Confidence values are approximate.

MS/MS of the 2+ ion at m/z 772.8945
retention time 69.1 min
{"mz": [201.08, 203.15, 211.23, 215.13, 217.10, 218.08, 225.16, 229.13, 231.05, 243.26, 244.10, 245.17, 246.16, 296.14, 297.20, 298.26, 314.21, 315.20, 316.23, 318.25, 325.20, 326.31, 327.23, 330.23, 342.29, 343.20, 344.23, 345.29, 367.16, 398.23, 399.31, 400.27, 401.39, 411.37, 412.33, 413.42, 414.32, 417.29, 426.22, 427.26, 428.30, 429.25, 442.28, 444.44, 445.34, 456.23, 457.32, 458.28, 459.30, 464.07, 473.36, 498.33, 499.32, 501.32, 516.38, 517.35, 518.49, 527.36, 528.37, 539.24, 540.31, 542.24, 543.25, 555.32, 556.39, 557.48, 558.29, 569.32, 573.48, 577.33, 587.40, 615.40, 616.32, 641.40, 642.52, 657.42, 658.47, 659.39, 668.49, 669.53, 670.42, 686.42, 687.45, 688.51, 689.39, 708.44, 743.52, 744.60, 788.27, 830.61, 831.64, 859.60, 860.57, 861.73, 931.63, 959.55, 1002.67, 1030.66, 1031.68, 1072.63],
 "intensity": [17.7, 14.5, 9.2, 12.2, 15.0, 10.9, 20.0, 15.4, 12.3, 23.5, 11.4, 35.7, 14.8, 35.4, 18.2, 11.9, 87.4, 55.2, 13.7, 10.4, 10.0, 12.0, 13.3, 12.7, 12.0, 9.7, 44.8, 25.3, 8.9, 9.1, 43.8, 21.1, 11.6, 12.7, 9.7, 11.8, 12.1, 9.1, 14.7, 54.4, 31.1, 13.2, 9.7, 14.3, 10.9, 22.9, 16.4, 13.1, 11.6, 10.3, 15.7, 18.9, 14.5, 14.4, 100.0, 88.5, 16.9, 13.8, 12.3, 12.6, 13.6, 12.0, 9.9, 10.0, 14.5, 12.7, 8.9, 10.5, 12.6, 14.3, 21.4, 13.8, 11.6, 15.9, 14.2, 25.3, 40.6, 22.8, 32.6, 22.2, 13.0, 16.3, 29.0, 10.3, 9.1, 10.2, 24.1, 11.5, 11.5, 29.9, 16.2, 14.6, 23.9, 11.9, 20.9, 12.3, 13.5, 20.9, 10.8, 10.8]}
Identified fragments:
516.38	y_5
344.23	b_3
668.49	b_7-H2O
243.26	b_2
587.40	b_6
225.16	b_2-H2O
686.42	b_7
473.36	b_4
859.60	y_8
203.15	y_2
615.40	y_6
215.13	a_2
326.31	b_3-H2O
1072.63	y_11
569.32	b_6-H2O
318.25	y_3
Candidate: LETEGGVPFVPTDLA
Estimated probability: 99%
Molecular formula: C70H109N15O24; Calculated mass: 1543.7770 Da; Precursor error: -1.6 ppm; Intensity explained: 19%; Backbone bonds with an ion: 9 of 14; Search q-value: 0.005; Order not fixed by the main ion series: L1-E2, P8-F9, P11-T12, L14-A15

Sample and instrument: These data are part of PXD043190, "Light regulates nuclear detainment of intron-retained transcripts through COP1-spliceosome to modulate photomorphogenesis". Origin (species): Arabidopsis thaliana. Conditions of this sample: genotype: DCS4 overexpression (Flag tag); treatment: immunoprecipitation bait DCS4 (Flag tag). Proteolytic enzyme: trypsin. Instrument = Orbitrap Fusion; fragmentation = HCD. MS2 resolution: low (0.5 m/z tolerance).